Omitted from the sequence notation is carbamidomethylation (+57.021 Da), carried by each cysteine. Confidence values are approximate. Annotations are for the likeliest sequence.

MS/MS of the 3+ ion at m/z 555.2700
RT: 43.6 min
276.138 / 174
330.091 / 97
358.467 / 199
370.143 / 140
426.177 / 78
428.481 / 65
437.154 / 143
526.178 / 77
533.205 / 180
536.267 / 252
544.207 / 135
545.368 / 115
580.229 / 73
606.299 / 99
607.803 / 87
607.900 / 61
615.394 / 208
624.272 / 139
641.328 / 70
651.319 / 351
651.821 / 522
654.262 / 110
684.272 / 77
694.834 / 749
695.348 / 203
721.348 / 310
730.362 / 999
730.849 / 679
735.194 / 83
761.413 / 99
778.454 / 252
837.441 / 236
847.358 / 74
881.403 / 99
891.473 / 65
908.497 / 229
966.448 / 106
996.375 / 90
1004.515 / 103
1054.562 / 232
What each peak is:
* 615.394 = y5
* 778.454 = y6
* 1054.562 = y8
* 607.803 = y9++
* 651.319 = y10++
* 694.834 = y11++
* 730.362 = y12++
* 276.138 = b3
* 721.348 = y12-H2O++
* 651.821 = y10++ iso1
Sequences that fit: {"GFASSCFEYALQKR": "near certain, 99%"}
Modifications: only the fixed ones
Mass error: +3.4 ppm
Intensity explained: 48%
Bonds covered: 7 of 13
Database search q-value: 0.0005
From protein: Isocitrate dehydrogenase [NADP] (CHLRE_04g214500v5, A0A2K3DTT8)
Protein's organism: Chlamydomonas reinhardtii
Measured neutral mass: 1662.788 Da

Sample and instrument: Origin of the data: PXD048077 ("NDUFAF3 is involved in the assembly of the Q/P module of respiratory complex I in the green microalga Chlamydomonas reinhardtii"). The sample was taken from Chlamydomonas reinhardtii. Recorded for this sample: material: purified mitochondria; extract: immunoprecipitation eluate. enzyme=trypsin. Spectra were acquired on Q Exactive.